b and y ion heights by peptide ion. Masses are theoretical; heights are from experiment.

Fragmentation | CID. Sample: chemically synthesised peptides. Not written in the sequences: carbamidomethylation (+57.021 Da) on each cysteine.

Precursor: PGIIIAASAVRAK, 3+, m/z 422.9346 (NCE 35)
155.08(220) "b2"
237.16(20) "y4²⁺"
268.17(280) "b3"
272.68(50) "y5²⁺"
316.20(140) "y6²⁺"
351.72(230) "y7²⁺"
374.25(20) "y3"
381.25(280) "b4"
387.24(530) "y8²⁺"
443.78(600) "y9²⁺"
473.32(20) "y4"
494.33(250) "b5"
500.32(1000) "y10²⁺"
525.33(80) "b11²⁺"
544.36(120) "y5"
556.86(400) "y11²⁺"
560.85(10) "b12²⁺"
565.37(230) "b6"
585.37(770) "y12²⁺"
631.39(240) "y6"
636.41(60) "b7"
702.43(190) "y7"
723.44(20) "b8"
773.46(170) "y8"
886.55(50) "y9"

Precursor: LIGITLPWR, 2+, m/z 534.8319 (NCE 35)
175.12(20) "y1"
227.18(240) "b2"
284.20(160) "b3"
361.20(20) "y2"
393.24(20) "y6²⁺"
397.28(270) "b4"
421.75(80) "y7²⁺"
458.25(340) "y3"
478.29(80) "y8²⁺"
498.33(180) "b5"
571.34(210) "y4"
611.41(190) "b6"
672.38(880) "y5"
708.47(150) "b7"
785.47(50) "y6"
842.49(1000) "y7"
955.57(10) "y8"

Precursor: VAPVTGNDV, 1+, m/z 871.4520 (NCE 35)
468.28(20) "b5"
505.23(190) "y5"
525.30(20) "b6"
639.35(40) "b7"
701.35(1000) "y7"
754.37(80) "b8"

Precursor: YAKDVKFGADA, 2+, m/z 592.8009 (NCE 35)
205.08(50) "y2"
235.11(50) "b2"
276.12(30) "y3"
333.14(20) "y4"
363.20(50) "b3"
475.75(1000) "y9²⁺"
478.23(240) "b4"
480.21(130) "y5"
490.76(70) "b9²⁺"
511.27(250) "y10²⁺"
548.28(650) "b10²⁺"
577.30(190) "b5"
608.30(230) "y6"
705.39(70) "b6"
707.37(360) "y7"
822.40(610) "y8"
852.46(60) "b7"
909.48(20) "b8"
950.49(180) "y9"
980.52(50) "b9"
1021.53(20) "y10"

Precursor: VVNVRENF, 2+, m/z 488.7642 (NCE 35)
166.09(40) "y1"
199.14(270) "b2"
280.13(20) "y2"
313.19(90) "b3"
389.70(60) "y6²⁺"
406.22(130) "b7²⁺"
409.17(30) "y3"
412.26(60) "b4"
439.23(50) "y7²⁺"
565.27(160) "y4"
568.36(60) "b5"
664.34(120) "y5"
697.40(50) "b6"
778.38(1000) "y6"
811.44(90) "b7"
877.45(40) "y7"